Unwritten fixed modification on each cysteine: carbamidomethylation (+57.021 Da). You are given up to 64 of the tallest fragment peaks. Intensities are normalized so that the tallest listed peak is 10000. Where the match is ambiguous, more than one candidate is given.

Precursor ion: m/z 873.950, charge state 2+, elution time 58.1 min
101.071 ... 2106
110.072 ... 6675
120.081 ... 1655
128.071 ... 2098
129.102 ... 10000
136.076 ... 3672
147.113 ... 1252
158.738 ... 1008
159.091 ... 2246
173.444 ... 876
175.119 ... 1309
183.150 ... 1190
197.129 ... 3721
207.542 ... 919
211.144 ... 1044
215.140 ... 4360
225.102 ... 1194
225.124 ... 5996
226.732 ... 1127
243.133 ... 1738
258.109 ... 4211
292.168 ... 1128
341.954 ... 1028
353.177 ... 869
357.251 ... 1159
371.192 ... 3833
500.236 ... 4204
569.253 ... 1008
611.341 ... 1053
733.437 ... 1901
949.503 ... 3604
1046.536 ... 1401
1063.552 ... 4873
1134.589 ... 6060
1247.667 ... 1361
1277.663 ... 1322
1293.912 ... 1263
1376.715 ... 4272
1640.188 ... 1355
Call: [+42.0106]-SLQELANSEAVQFLR (90%)
Molecular formula: C76H123N21O26
Calculated mass: 1745.8948 Da
Bonds covered: 8 of 14
Protein match: Synaptogyrin-4 (SYNGR4, O95473)
Position in protein: 6-20
Species: Homo sapiens
Precursor neutral mass: 1745.885 Da
Fragment ions: y1 = 175.119; y6 = 733.437; y8 = 949.503; y9 = 1063.552; y10 = 1134.589; y11 = 1247.667; y12 = 1376.715; b2 = 243.133; b3 = 371.192; b4 = 500.236; y9-NH3 = 1046.536; b2-H2O = 225.124; b3-H2O = 353.177; a2 = 215.140; internal QE = 258.109; Q immonium = 101.071; F immonium = 120.081

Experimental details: Species of origin: Homo sapiens. Sample conditions: material: ejaculated spermatozoa. Digestion of the proteins employed trypsin. Fragmentation mode: HCD.